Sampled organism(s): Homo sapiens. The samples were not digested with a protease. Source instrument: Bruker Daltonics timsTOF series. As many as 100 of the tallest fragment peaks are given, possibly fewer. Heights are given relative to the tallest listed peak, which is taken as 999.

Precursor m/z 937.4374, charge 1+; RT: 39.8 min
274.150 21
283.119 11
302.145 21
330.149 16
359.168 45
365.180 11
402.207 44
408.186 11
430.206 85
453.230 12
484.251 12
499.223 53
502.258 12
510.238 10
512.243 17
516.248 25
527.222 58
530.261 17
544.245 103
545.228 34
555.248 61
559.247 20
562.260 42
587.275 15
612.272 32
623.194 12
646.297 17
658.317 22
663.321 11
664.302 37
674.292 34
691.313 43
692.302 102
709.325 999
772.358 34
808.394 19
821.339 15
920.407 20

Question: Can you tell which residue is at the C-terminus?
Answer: Phenylalanine, F.

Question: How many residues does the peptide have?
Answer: 9 residues in total.

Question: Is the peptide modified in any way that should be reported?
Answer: No modifications to list.

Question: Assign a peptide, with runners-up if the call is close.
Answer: EVPGFGANF - high, 99%

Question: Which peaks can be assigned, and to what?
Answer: [(302.145, "int PGF"), (359.168, "int PGFG"), (365.180, "b4-H2O"), (408.186, "y4"), (430.206, "int PGFGA"), (502.258, "a5"), (512.243, "b5-H2O"), (530.261, "b5"), (544.245, "int PGFGAN"), (555.248, "y5"), (587.275, "b6"), (612.272, "y6"), (658.317, "b7"), (692.302, "y7-NH3"), (709.325, "y7"), (772.358, "b8"), (808.394, "y8"), (920.407, "prec-NH3")]

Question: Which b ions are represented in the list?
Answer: b5, b6, b7 and b8.

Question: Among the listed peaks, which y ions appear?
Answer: y4, y5, y6, y7 and y8.